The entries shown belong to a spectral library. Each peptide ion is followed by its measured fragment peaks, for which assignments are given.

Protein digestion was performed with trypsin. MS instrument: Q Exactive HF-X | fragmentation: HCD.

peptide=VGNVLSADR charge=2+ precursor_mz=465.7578
	561.307: 999 <y5>
	173.131: 803
	129.104: 654 <a2>
	175.121: 644 <y1>
	448.221: 613 <y4>
	271.144: 547 <b3>
	393.248: 393
	545.312: 368
	303.181: 362
	831.443: 356 <y8>
	658.398: 344
	110.073: 306
	516.321: 286
	432.226: 279
	702.395: 272
	660.383: 255 <y6>
	201.126: 227
	186.126: 223
	147.115: 223
	557.311: 221
	342.218: 221 <a4>
	730.420: 219
	473.315: 217
	403.234: 187
	101.073: 164
	713.395: 163
	772.488: 158
	169.100: 157
	157.099: 153 <b2>
	771.482: 149
	774.420: 140 <y7>
	645.355: 138
	661.377: 135
	184.074: 135
	141.104: 133
	379.715: 132
	212.070: 131
	688.435: 129
	130.088: 125
	136.078: 122
	290.150: 120 <y2>
	327.208: 114 <NVL internal>
	510.298: 104
	814.415: 104 <y8-NH3>
	249.101: 103
	357.200: 102
	590.328: 102
	392.747: 101
	195.043: 100
	325.191: 99
	602.359: 97
	584.351: 96
	230.080: 95
	361.187: 95 <y3>
	909.545: 93
	617.395: 93
	370.213: 90 <b4>
	214.121: 89
	438.278: 88
	235.121: 87
	380.225: 84
	339.208: 83
	687.427: 83
	185.058: 81
Est. probability: 90%